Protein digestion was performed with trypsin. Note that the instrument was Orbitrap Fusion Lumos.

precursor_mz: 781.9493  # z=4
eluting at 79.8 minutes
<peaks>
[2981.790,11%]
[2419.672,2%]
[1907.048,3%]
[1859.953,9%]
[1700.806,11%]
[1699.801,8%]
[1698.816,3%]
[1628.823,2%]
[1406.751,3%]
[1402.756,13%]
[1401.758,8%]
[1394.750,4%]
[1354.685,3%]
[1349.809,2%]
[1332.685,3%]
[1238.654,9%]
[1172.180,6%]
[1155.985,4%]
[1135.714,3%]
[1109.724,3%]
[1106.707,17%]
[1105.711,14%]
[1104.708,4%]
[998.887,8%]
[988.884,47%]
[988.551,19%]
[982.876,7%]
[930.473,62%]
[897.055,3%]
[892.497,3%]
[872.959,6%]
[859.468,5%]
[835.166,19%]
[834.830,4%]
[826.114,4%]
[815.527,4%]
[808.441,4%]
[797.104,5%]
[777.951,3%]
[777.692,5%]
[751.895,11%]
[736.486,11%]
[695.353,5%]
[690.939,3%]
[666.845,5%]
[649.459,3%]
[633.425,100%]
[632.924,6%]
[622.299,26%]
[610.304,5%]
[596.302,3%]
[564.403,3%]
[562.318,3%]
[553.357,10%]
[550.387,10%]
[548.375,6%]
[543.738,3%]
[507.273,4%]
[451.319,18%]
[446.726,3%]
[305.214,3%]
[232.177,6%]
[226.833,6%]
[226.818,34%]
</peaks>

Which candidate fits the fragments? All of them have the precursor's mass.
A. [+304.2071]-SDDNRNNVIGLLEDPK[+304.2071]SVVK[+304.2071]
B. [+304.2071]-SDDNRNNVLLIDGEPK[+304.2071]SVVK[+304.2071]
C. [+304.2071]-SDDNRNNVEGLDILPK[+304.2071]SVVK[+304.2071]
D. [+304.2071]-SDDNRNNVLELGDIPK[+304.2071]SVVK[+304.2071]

The answer is [+304.2071]-SDDNRNNVIGLLEDPK[+304.2071]SVVK[+304.2071], option A. Counting the matched b and y ions gives 22 for A, 18 for B, 15 for C and 18 for D.

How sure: confident
Ions assigned: 451.32 [y1] | 550.39 [y2] | 649.46 [y3] | 736.49 [y4] | 633.43 [y6(2+)] | 690.94 [y7(2+)] | 897.06 [y11(2+)] | 835.17 [y17(3+)] | 507.27 [b2] | 622.30 [b3] | 446.73 [b5(2+)] | 610.30 [b8(2+)] | 1332.69 [b9] | 666.85 [b9(2+)] | 695.35 [b10(2+)] | 751.90 [b11(2+)] | 808.44 [b12(2+)] | 872.96 [b13(2+)] | 1859.95 [b14] | 930.47 [b14(2+)] | 797.10 [b16(3+)] | 826.11 [b17(3+)] | 777.69 [p-NH3(4+)] | 815.53 [int PK[+304.2071]SVV] | 305.21 [whole tag]